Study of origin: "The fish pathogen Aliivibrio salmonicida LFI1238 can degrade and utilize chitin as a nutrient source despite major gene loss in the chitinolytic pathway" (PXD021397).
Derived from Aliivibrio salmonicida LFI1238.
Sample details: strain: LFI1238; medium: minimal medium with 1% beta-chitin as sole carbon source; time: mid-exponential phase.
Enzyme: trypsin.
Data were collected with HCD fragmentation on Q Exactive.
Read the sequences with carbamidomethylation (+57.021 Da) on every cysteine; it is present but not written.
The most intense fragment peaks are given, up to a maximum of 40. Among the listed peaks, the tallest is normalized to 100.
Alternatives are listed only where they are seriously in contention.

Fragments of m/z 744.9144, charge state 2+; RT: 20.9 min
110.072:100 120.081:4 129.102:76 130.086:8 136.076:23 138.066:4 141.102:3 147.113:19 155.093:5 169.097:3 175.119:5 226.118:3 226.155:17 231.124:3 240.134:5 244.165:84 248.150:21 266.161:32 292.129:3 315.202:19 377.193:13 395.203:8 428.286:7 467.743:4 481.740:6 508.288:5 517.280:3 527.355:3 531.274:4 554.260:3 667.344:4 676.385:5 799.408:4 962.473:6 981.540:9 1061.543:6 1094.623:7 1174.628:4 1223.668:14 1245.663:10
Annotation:
y1 147.113
y2 244.165
y3 315.202
y4 428.286
y5 527.355
y9 981.540
y10 1094.623
y11 1223.668
y12²⁺ 676.385
b2 266.161
b3 395.203
b4 508.288
b7 799.408
b8 962.473
b8²⁺ 481.740
b9 1061.543
b9²⁺ 531.274
b10 1174.628
b11 1245.663
y1-H2O 129.102
y1-NH3 130.086
y2-H2O 226.155
b2-H2O 248.150
b3-H2O 377.193
internal AP-CO 141.102
internal AP 169.097
internal GAY 292.129
imm H 110.072
imm Y 136.076
ID: HKEIGAYYVLAPK, very high, 99%
Molecular formula: C71H109N17O18
Calculated monoisotopic mass: 1487.8136 Da
Precursor error: +0.4 ppm
Intensity explained: 92%
Bonds covered: 10 of 12
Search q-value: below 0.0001
From protein: Phosphotransferase enzyme II, A component (VSAL_II0825, B6ES93)
Location: 51-63
Neutral mass: 1487.814 Da
Residues the ladder does not order: G5-Y7